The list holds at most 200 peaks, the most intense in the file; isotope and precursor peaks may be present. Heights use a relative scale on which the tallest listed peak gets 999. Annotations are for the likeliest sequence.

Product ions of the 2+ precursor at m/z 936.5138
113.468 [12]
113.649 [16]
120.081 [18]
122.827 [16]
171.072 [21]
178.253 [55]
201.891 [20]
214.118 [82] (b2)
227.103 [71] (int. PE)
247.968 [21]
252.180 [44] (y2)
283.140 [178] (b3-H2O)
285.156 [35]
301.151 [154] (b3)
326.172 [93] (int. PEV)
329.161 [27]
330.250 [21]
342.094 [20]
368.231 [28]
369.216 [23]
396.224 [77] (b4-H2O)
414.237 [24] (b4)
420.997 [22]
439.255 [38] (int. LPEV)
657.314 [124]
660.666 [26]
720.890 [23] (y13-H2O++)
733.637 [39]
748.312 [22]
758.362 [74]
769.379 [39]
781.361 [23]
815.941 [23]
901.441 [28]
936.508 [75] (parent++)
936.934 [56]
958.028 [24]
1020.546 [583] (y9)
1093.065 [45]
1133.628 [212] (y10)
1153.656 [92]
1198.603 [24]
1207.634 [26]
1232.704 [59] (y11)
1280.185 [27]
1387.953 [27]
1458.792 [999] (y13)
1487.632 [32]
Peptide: VNSLPEVLPILNSDEPK[Label:13C(6)15N(2)]
Match probability: 0.90
Other contenders: none found
PTMs: a heavy SILAC label on K17 | Calculated monoisotopic mass: 1871.0131 Da | Precursor mass error: -0.1 ppm | Intensity explained: 71% | Protein: Integrin alpha-6 (ITGA6, P23229) | Residues: 636-652

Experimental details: This sample is of Homo sapiens origin. The sample: strain: Jurkat T cells with heavy-labelled Raji B cells; material: PD-1-OST affinity-purified complexes from cell lysate; extract: Strep-Tactin affinity purification. Peptides were generated by digestion with trypsin. Acquired on Orbitrap Fusion Lumos. These are deconvoluted peaks, so an ion of higher charge, the precursor included, can appear at its 1+ m/z.